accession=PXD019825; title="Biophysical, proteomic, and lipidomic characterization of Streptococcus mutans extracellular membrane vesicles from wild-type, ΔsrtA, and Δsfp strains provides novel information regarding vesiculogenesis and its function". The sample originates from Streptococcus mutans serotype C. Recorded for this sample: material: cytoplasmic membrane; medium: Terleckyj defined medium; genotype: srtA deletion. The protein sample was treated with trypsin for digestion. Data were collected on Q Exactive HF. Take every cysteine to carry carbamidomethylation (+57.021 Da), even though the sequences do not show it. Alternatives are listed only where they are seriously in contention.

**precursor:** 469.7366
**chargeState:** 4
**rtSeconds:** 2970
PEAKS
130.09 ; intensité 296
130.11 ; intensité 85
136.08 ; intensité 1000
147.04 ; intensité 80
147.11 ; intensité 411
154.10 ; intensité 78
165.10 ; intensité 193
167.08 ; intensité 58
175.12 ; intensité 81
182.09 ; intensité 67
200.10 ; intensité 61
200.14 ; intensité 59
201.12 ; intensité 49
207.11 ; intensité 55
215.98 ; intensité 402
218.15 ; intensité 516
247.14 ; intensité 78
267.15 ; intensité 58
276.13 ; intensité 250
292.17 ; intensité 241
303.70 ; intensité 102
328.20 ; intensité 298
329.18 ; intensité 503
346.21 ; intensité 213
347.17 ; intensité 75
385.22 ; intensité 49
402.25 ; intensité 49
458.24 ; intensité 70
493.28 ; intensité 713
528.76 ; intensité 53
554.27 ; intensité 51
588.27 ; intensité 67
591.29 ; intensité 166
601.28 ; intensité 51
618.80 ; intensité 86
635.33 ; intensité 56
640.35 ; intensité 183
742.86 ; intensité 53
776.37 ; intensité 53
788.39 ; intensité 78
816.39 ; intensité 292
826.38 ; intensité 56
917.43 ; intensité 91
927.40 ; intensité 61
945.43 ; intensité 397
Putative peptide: YKTNTDRVEEFFQAK, probability 99%
Modifications: none | Elemental formula: C84H126N22O27 | Share of listed intensity explained: 64% | Backbone bonds with an ion: 7 of 14 | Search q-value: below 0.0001 | From protein: Global transcriptional regulator CodY (codY, P59388) | Neutral mass: 1874.917 Da | Residues whose order the peaks leave open: Y1-K2, T3-E9
Marked peaks: 130.09 y(1)-NH3+; 136.08 imm Y; 147.11 y(1)+; 200.10 int(QA); 200.14 y(2)-H2O+; 201.12 y(2)-NH3+; 218.15 y(2)+; 247.14 y(4)++; 276.13 int(FQ); 292.17 b(2)+; 328.20 y(3)-H2O+; 329.18 y(3)-NH3+; 346.21 y(3)+; 347.17 int(FQA); 385.22 int(RVE); 493.28 y(4)+; 554.27 b(9)++; 618.80 b(10)++; 640.35 y(5)+